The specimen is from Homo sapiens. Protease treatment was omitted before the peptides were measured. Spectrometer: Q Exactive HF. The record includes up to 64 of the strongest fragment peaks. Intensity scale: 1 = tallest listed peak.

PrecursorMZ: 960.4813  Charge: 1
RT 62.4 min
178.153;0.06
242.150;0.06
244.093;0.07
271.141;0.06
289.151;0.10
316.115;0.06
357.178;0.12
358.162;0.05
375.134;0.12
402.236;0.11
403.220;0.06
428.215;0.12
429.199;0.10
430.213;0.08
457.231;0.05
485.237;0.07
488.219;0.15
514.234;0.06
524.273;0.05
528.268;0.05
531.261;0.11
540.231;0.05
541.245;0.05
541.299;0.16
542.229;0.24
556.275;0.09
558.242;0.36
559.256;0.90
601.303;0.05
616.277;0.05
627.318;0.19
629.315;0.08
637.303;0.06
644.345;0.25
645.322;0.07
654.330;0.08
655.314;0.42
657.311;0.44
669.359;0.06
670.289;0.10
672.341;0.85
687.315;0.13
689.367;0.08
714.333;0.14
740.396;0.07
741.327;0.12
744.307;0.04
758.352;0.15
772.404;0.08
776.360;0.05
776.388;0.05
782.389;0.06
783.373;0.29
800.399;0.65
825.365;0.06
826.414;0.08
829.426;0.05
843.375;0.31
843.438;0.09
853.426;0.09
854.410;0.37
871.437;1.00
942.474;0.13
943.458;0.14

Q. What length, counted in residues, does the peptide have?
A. The peptide is 9 residues long.

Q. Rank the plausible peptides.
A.
#1 ALMNEIQAA (secure)

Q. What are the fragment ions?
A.
242.150  internal IQ
244.093  internal NE
271.141  y3-H2O
289.151  y3
357.178  internal NEI
375.134  internal MNE
402.236  y4
430.213  b4
485.237  internal NEIQ
488.219  internal LMNE
531.261  a5
541.245  b5-H2O
542.229  b5-NH3
559.256  b5
644.345  a6
645.322  y6
654.330  b6-H2O
655.314  b6-NH3
672.341  b6
758.352  y7-H2O
772.404  a7
776.360  y7
782.389  b7-H2O
783.373  b7-NH3
800.399  b7
843.438  a8
853.426  b8-H2O
854.410  b8-NH3
871.437  b8
942.474  p-H2O
943.458  p-NH3

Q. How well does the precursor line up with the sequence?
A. By calculation the m/z is 960.4819, which means an error of -0.6 ppm.